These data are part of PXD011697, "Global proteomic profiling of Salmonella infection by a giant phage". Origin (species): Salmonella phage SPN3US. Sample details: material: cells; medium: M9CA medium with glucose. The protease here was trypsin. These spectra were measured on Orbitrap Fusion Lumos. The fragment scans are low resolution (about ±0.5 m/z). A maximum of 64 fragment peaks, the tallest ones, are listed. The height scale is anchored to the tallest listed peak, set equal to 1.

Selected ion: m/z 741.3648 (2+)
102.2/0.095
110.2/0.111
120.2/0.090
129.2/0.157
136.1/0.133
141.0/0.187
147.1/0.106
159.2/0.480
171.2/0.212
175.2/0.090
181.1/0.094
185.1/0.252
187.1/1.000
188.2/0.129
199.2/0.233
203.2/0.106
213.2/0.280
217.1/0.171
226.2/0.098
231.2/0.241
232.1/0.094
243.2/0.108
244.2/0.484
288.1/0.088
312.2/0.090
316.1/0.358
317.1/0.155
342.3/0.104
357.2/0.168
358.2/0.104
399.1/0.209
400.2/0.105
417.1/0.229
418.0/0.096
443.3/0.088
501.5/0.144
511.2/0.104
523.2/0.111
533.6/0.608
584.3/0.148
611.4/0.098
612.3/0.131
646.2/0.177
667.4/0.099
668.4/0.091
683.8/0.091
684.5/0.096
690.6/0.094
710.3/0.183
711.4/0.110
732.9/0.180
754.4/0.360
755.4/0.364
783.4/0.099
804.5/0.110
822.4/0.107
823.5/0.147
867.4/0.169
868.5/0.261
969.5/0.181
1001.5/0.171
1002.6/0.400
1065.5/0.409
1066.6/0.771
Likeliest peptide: GEETPTLSYM[+15.9949]LPK
Probability: 99%
Not ruled out: -
PTMs: oxidation on M10
Formula: C65H104N14O23S
Mass error: +2.1 ppm
Intensity explained: 43%
Bond coverage: 9 of 12
Matched peaks: y1 (147.1), y2 (244.2), y3 (357.2), y5 (667.4), y6 (754.4), y7 (867.4), y9 (1065.5), y9++ (533.6), b2 (187.1), b3 (316.1), b4 (417.1), y1-H2O (129.2), y2-H2O (226.2), b4-H2O (399.1), b7-H2O (710.3), a2 (159.2), a3 (288.1), imm. Y (136.1), b7-H2O iso1 (711.4)